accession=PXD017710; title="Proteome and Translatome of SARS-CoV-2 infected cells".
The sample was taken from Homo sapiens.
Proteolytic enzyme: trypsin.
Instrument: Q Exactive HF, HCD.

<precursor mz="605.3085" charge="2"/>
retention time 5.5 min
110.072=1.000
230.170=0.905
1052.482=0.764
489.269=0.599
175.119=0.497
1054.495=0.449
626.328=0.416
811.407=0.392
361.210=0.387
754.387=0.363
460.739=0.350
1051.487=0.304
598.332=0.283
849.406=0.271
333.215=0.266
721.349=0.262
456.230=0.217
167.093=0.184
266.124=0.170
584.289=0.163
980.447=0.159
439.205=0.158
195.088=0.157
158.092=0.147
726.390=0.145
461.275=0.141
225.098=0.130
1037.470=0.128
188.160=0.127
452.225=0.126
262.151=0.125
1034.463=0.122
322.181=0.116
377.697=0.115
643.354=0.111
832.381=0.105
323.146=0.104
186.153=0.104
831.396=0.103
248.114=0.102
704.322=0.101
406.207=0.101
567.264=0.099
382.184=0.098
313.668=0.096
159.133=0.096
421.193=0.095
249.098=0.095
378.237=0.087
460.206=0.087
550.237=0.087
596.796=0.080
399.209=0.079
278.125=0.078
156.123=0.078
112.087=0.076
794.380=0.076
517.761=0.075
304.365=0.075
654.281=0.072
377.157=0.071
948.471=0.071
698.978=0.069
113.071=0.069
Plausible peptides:
- (+229.16)-MQHQGHSR, probability 99%
Modified residues: a TMT 6/10/11-plex tag on the N-terminus
Precursor mass error: -0.9 ppm
Intensity explained: 68%
Cleavages seen: 7 of 7
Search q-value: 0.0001
Source protein: Vacuolar protein sorting-associated protein 35 (VPS35, Q96QK1)
Position in protein: 197-204
Precursor neutral mass: 1208.602 Da
Order taken from the database: none
Ions assigned: 175.119 [y(1)], 262.151 [y(2)], 399.209 [y(3)], 456.230 [y(4)], 584.289 [y(5)], 721.349 [y(6)], 849.406 [y(7)], 361.210 [b(1)], 489.269 [b(2)], 626.328 [b(3)], 754.387 [b(4)], 377.697 [b(4)^2+], 811.407 [b(5)], 406.207 [b(5)^2+], 948.471 [b(6)], 158.092 [y(1)-NH3], 382.184 [y(3)-NH3], 439.205 [y(4)-NH3], 567.264 [y(5)-NH3], 704.322 [y(6)-NH3], 831.396 [y(7)-H2O], 832.381 [y(7)-NH3], 794.380 [b(5)-NH3], 333.215 [a(1)], 461.275 [a(2)], 598.332 [a(3)], 726.390 [a(4)], 596.796 [prec-NH3^2+], 167.093 [int(GH-CO)], 195.088 [int(GH)], 225.098 [int(HS)], 266.124 [int(QH)], 323.146 [int(HQG)], 460.206 [int(HQGH)], 110.072 [immonium H], 112.087 [immonium R-NH3], 230.170 [tag ion]